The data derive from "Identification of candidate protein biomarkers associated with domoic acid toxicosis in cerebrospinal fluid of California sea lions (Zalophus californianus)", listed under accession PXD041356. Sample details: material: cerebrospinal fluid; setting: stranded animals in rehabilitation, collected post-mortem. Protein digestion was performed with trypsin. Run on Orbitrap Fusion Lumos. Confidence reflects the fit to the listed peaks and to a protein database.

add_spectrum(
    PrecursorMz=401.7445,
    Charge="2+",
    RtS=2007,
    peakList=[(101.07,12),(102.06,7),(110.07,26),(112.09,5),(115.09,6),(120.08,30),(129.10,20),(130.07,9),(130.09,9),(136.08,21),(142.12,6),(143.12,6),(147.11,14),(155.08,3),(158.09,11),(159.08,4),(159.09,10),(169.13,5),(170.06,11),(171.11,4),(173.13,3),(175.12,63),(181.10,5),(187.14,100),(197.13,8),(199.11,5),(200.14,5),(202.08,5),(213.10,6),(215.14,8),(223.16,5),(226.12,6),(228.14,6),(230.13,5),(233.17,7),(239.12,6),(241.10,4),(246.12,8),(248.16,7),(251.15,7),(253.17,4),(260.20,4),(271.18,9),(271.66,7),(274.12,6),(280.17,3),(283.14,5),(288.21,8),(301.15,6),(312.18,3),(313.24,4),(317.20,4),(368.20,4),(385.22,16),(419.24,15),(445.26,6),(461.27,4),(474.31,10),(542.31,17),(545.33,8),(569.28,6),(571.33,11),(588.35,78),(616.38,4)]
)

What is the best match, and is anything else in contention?
TINSVLR 95%

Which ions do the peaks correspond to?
{"imm. R-NH3": 112.09, "y1-NH3": 158.09, "y1": 175.12, "a2": 187.14, "b2-H2O": 197.13, "internal IN-CO": 200.14, "internal NS": 202.08, "b2": 215.14, "internal IN": 228.14, "y2-NH3": 271.18, "internal NSV-H2O": 283.14, "y2": 288.21, "internal NSV": 301.15, "y4": 474.31, "y5-NH3": 571.33, "y5": 588.35}

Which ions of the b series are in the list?
b2.

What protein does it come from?
Complement C1q subcomponent subunit B (C1QB, A0A6J2C1N2), residues 125 to 131.

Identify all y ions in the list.
y1, y2, y4 and y5.

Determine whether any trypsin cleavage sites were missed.
No site was missed.